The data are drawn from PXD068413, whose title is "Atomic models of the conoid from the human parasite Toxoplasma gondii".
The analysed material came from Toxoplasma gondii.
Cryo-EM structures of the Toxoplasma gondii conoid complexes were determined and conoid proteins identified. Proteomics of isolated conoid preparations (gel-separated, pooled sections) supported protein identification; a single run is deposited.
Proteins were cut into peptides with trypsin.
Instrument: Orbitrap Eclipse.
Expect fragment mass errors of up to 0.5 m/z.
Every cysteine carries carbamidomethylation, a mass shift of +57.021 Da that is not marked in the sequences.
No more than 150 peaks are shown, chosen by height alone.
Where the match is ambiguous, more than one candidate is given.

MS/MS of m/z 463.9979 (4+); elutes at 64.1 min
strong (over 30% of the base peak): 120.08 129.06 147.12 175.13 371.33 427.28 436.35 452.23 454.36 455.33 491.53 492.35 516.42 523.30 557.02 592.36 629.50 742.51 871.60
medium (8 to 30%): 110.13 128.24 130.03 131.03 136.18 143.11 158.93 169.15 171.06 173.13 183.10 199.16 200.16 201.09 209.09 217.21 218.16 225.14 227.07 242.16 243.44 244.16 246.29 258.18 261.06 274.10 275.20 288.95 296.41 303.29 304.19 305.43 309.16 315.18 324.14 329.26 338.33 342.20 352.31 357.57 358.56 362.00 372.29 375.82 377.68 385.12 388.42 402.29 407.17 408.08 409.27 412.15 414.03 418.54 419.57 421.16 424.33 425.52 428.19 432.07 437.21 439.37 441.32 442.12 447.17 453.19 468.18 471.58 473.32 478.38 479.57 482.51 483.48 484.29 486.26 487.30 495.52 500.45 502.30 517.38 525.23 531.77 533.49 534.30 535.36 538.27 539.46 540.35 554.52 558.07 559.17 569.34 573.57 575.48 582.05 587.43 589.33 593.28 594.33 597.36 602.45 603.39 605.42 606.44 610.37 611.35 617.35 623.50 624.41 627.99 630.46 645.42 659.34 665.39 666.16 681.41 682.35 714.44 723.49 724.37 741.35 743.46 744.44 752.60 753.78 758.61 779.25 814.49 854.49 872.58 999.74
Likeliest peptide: HAENASMLQELLNVKR
Posterior probability: 0.99
PTMs: none; Cleavages seen: 14 of 15; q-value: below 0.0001; Protein: Uncharacterized protein (TGME49_274120, S8GJQ7); Protein positions: 101-116; Taxon: Toxoplasma gondii; Measured neutral mass: 1851.962 Da
Fragment annotation: {"175.13": "y1 +R", "303.29": "y2 +K", "402.29": "y3 +V", "516.42": "y4 +N", "629.50": "y5 +L", "742.51": "y6 +L", "871.60": "y7 +E", "436.35": "y7(2+)", "999.74": "y8 +Q", "557.02": "y9(2+) +L", "758.61": "y13(2+)", "209.09": "b2 +HA", "452.23": "b4 +EN", "523.30": "b5 +A", "610.37": "b6 +S", "741.35": "b7 +M", "371.33": "b7(2+)", "724.37": "b7-NH3", "491.53": "y8-H2O(2+) or b9(2+)", "110.13": "imm(H)", "453.19": "b4+i", "517.38": "y4+i", "611.35": "b6+i", "743.46": "y6+i", "872.58": "y7+i"}